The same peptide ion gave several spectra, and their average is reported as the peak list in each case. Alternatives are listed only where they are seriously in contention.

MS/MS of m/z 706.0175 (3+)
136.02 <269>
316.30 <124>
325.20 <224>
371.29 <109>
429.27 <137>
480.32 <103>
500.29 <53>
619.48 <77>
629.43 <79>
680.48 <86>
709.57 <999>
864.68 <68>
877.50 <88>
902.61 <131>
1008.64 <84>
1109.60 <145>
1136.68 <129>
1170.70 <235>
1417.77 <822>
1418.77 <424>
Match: AAVESLQPAMESLHVQDYK
Confidence: uncertain
Peak annotations: imm. Y 136.02, b4 371.29, y12++ 709.57, y15-H2O++ 864.68, y7 902.61, b11-H2O 1109.60, y12 1417.77, y12 M+1 1418.77

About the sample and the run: Species: Zea mays. Method used for fragmentation: HCD. Fragment tolerance: 0.5 m/z.